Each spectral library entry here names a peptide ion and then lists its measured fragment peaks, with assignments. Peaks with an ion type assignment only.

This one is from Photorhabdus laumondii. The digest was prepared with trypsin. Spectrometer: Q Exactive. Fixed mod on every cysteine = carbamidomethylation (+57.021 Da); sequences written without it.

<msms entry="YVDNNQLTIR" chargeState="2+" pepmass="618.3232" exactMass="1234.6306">
<mz>86.097 136.076 175.119 187.144 215.140 235.144 263.139 288.203 378.166 389.251 502.335 630.395 744.436 858.481 956.481 973.507 1072.577</mz>
<abundance>0.34 1.00 0.17 0.12 0.08 0.93 0.17 0.06 0.05 0.19 0.13 0.09 0.10 0.21 0.11 0.84 0.09</abundance>
<ann>"immonium L/I" "immonium Y" "y1" "int. LT-28" "int. LT" "a2" "b2" "y2" "b3" "y3" "y4" "y5" "y6" "y7" "y8-17" "y8" "y9"</ann>
</msms>
P(correct): 99%

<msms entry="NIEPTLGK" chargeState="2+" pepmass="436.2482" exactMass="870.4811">
<mz>70.066 74.061 84.045 84.082 86.097 87.056 102.056 129.103 147.113 199.108 200.140 201.124 204.135 211.108 215.139 228.135 243.134 258.163 317.219 357.178 418.267 497.308 515.320 626.351 644.362</mz>
<abundance>0.08 0.04 0.07 0.09 0.56 0.08 0.07 0.10 0.06 0.04 1.00 0.10 0.15 0.07 0.04 0.19 0.04 0.04 0.10 0.04 0.05 0.04 0.38 0.28 0.20</abundance>
<ann>"immonium P" "immonium T" "immonium E-18" "immonium K-17" "immonium L/I" "a1" "immonium E" "y1-18" "y1" "int. PT" "a2" "y4-17^2+" "y2" "b2-17" "int. TL" "b2" "int. IE" "y5^2+" "y3" "b3" "y4" "y5-18" "y5" "y6-18" "y6"</ann>
</msms>
P(correct): 99%